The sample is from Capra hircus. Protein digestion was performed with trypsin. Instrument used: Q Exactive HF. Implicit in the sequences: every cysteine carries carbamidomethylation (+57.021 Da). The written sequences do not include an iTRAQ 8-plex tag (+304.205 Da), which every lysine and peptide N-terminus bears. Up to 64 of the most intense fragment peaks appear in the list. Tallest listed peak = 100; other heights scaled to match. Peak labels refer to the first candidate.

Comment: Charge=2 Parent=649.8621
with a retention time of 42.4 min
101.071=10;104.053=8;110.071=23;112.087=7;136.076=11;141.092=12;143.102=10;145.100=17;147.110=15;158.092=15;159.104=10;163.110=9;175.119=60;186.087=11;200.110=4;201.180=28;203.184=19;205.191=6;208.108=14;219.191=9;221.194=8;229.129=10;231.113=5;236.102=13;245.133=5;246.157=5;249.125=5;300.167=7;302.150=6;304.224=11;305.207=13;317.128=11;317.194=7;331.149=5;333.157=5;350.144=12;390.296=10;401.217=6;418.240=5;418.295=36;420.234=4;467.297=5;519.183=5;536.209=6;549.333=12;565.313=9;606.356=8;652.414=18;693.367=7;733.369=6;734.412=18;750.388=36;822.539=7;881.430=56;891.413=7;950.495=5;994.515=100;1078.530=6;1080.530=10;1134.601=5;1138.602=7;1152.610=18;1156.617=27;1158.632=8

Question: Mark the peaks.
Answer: y1 175.119 | y2 246.157 | y3 317.194 | y4 418.240 | y5 565.313 | y6 693.367 | y7 750.388 | y8 881.430 | b1 418.295 | b2 549.333 | b3 606.356 | b4 734.412 | y1-NH3 158.092 | y2-NH3 229.129 | y3-NH3 300.167 | y4-NH3 401.217 | y7-NH3 733.369 | a1 390.296 | internal MGQ 317.128 | internal GQF 333.157 | Imm-Q 101.071 | Imm-M 104.053 | Imm-R-NH3 112.087

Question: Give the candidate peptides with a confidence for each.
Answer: LMGQFTAAR (high, 99%)

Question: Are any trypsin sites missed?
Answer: No missed sites.

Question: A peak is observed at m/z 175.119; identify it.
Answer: The peak at m/z 175.119 is the ion y1, which here means the last residue (R), charge 1+.